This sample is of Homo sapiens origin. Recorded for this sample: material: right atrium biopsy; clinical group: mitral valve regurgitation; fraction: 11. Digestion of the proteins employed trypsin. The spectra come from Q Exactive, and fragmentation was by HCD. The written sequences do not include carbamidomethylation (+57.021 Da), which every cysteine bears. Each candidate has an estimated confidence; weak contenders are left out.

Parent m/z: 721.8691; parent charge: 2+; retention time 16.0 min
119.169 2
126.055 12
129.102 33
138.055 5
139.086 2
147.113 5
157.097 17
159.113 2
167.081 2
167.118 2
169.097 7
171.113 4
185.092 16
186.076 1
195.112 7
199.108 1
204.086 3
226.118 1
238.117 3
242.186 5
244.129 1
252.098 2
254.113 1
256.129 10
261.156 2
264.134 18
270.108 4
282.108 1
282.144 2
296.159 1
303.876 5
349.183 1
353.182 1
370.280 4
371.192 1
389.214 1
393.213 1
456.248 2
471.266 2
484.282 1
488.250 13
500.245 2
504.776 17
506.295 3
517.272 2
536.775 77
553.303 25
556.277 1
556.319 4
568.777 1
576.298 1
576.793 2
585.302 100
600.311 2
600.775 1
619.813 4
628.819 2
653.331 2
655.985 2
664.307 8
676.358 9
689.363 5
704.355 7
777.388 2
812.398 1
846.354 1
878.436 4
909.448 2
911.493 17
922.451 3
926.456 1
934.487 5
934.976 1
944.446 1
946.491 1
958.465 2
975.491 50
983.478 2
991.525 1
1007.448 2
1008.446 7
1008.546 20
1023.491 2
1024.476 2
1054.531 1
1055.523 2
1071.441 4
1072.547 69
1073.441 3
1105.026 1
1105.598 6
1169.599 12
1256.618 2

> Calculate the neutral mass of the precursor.
It is 1441.724 Da, since (m/z − 1.00728) × 2 gives that value.

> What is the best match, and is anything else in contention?
VSSPPPTIM[+15.9949]QQNK
Estimated confidence: near certain, 99%

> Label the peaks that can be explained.
mz,ion
129.102,y1-H2O
147.113,y1
157.097,internal-SP-CO
159.113,a2
167.081,internal-SP-H2O
167.118,internal-PP-CO
169.097,b2-H2O
171.113,internal-PT-CO
185.092,internal-SP
195.112,internal-PP
199.108,internal-PT
244.129,y2-NH3
256.129,b3-H2O
261.156,y2
264.134,internal-SPP-H2O
282.144,internal-SPP
296.159,internal-PPT
353.182,b4-H2O
371.192,b4
389.214,y3
393.213,internal-PPPT
456.248,y8-CH4SO++
488.250,y8++
500.245,y4-NH3
504.776,y9-CH4SO++
506.295,internal-PPPTI
517.272,y4
536.775,y9++
553.303,y10-CH4SO++
556.277,internal-PPTIM[+15.9949]
576.298,y10-H2O++
576.793,y10-NH3++
585.302,y10++
600.311,y5-CH4SO
619.813,y11-H2O++
628.819,y11++
653.331,internal-PPPTIM[+15.9949]
664.307,y5
777.388,y6
878.436,y7
911.493,y8-CH4SO
926.456,b9
958.465,y8-NH3
975.491,y8
1008.546,y9-CH4SO
1054.531,b10
1055.523,y9-NH3
1072.547,y9
1105.598,y10-CH4SO
1169.599,y10
1256.618,y11

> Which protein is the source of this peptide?
Tensin-1 (TNS1, Q9HBL0), residues 1607 to 1619.

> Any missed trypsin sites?
Zero.

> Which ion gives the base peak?
The peak at m/z 585.302 is y10++: the last 10 residues (PPPTIMQQNK), charge 2+.